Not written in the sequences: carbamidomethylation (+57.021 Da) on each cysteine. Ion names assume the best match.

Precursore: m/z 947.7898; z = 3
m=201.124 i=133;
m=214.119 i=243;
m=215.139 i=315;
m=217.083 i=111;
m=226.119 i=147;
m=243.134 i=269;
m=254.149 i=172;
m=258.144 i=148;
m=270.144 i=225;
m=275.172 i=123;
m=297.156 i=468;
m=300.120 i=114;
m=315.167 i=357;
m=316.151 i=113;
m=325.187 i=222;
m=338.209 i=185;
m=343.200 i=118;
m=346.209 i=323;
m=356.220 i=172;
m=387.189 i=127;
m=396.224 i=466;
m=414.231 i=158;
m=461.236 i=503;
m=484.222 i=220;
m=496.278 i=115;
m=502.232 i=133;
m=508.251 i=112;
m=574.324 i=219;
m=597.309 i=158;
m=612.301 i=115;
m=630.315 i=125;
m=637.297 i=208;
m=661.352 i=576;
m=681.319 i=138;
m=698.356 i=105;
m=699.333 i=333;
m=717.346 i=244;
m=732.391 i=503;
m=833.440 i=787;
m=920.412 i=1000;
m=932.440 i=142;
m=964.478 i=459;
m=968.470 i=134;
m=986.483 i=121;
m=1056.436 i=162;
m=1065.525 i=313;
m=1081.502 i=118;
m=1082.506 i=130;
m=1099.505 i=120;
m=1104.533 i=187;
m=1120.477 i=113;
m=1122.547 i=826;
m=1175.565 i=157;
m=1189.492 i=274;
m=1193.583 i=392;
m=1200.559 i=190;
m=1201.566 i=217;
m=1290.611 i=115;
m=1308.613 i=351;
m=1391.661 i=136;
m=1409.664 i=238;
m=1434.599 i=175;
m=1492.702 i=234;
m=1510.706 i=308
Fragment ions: 275.172 (y2 +QK), 346.209 (y3 +A), 461.236 (y4 +D), 574.324 (y5 +L), 661.352 (y6 +S), 732.391 (y7 +A), 833.440 (y8 +T), 964.478 (y9 +M), 1065.525 (y10 +T), 1122.547 (y11 +G), 1193.583 (y12 +A), 1308.613 (y13 +D), 1409.664 (y14 +T), 1510.706 (y15 +T), 214.119 (b3 +AAA), 315.167 (b4 +T), 414.231 (b5 +V), 630.315 (b7 +DT), 717.346 (b8 +S), 986.483 (b11 +PAT), 258.144 (y2-NH3), 1104.533 (y11-H2O), 1175.565 (y12-H2O), 1290.611 (y13-H2O), 1391.661 (y14-H2O), 1492.702 (y15-H2O), 297.156 (b4-H2O), 396.224 (b5-H2O), 612.301 (b7-H2O), 699.333 (b8-H2O), 968.470 (b11-H2O), 1099.505 (b12-H2O), 1200.559 (b13-H2O), 201.124 (int TV), 215.139 (int TI), 217.083 (int DT), 270.144 (int PAT), 316.151 (int TVD), 343.200 (int AATV), 387.189 (int ATVD), 502.232 (int PATMT), 1201.566 (b13-H2O iso1)
Interpretation: AAATVDTSPATMTITTDAGTMTASLDAQK
Assignment confidence: 0.99
Modifications: none; Chemical formula: C116H197N31O47S2; Monoisotopic mass: 2840.3420 Da; Error: +2.0 ppm; Protein: Peptidyl-prolyl cis-trans isomerase B (PPIase B) (Rotamase B) (FRAAL2152, Q0RNT5); Species: Frankia alni; Observed mass: 2840.348 Da; Residues the ladder does not order: D6-T7, P9-T11, M12-I14, Q28-K29

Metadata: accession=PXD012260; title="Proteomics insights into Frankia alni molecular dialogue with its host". Material from Frankia alni ACN14a was analysed. The sample: strain: ACN14a. The digesting enzyme was trypsin. The data come from Q Exactive.